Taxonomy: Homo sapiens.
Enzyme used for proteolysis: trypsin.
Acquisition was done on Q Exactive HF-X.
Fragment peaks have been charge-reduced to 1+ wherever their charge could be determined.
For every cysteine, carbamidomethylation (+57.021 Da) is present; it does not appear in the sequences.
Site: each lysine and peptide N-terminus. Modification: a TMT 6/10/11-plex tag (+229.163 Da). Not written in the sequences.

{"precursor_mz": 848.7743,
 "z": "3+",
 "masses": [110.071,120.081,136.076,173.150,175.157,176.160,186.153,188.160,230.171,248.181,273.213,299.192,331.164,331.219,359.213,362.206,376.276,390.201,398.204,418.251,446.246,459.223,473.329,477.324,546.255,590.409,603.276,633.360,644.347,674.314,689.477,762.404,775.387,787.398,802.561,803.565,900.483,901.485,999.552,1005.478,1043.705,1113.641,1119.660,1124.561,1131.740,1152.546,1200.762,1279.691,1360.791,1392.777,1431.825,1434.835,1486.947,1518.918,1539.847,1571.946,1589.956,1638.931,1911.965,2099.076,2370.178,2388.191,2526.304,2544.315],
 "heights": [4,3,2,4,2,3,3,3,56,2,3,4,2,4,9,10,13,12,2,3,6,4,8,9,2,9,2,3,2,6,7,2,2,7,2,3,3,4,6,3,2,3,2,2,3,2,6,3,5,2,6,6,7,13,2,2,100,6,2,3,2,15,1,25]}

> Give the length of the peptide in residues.
Residue count: 15.

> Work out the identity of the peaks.
120.08 = immonium F, 230.17 = cleaved tag, 331.22 = a1, 359.21 = b1, 376.28 = y1, 418.25 = a2, 446.25 = b2, 473.33 = y2, 633.36 = y3, 644.35 = b4, 762.40 = y4, 775.39 = b5, 1005.48 = b7, 1119.66 = y5, 1152.55 = b8, 1279.69 = y6, 1392.78 = y7, 1539.85 = y8, 1911.97 = b12, 2099.08 = y13, 2544.32 = precursor

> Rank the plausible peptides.
ESPTMTEFLCKECPK (confidence 0.99)